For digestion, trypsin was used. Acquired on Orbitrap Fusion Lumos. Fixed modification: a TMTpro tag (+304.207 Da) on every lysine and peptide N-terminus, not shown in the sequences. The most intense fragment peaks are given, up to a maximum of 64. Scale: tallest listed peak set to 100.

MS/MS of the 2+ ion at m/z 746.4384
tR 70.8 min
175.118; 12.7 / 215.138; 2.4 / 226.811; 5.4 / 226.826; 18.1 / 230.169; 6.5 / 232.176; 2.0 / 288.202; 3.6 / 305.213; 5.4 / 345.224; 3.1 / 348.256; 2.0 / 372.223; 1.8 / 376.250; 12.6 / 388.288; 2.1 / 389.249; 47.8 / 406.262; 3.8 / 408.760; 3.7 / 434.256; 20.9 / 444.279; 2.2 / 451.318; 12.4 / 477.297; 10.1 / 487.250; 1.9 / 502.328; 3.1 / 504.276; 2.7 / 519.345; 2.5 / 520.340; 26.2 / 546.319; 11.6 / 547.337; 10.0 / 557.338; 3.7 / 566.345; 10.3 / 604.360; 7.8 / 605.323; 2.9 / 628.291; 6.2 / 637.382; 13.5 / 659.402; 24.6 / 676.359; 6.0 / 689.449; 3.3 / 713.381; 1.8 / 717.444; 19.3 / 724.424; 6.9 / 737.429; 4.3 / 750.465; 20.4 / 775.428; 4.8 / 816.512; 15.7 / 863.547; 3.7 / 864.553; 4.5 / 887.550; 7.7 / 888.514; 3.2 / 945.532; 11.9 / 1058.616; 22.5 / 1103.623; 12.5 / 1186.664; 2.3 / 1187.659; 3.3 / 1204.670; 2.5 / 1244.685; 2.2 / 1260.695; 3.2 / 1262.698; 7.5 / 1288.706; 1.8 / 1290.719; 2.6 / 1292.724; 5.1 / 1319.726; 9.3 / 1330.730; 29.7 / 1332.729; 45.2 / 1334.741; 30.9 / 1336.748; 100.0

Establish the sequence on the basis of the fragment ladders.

Since the precursor at m/z 746.4384 has charge 2+, its neutral mass is 1490.862 Da.

Starting from water plus a proton (19.018), the y series reads from the C-terminus:
y1 175.118: +156.100 = R
y2 288.202: +113.084 = L/I
y3 389.249: +101.047 = T
y4 504.276: +115.027 = D
y5 605.323: +101.047 = T
y6 676.359: +71.036 = A
y7 775.428: +99.069 = V
y8 888.514: +113.086 = L/I
y9 945.532: +57.018 = G
y10 1058.616: +113.084 = L/I
Beyond the last y ion, up to the whole peptide (MH+): 433.25 = E with the terminal +304.21

b ions, from the N-terminus, starting at a proton (1.007):
b1 434.256: +433.249 = E with the terminal +304.21
b2 547.337: +113.081 = L/I
b3 604.360: +57.023 = G
b4 717.444: +113.084 = L/I
b5 816.512: +99.068 = V
b6 887.550: +71.038 = A
b8 1103.623: +216.073 = tentatively D + T, or E + S, order unknown
b9 1204.670: +101.047 = T
From the last b ion to the whole peptide (MH+ - H2O): 269.19 = tentatively L/I + R, order unknown

Result: ELGLVATDTLR, 1490.863 Da (calculated). The ladders do not distinguish L from I.

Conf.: secure, 99%
Peak annotations: y3 at 389.249; y10 at 1058.616; b1 at 434.256; b4 at 717.444; b5 at 816.512; y1 at 175.118; b8 at 1103.623; y9 at 945.532; b2 at 547.337; b3 at 604.360; b6 at 887.550; y6 at 676.359; whole tag at 305.213; y7 at 775.428; prec-H2O++ at 737.429; a1 at 406.262; y2 at 288.202; a4 at 689.449; b9-H2O iso1 at 1187.659; y8 at 888.514; y5 at 605.323; y4 at 504.276; a2 at 519.345; b9 at 1204.670; b9-H2O at 1186.664; y4-NH3 at 487.250; y3-NH3 at 372.223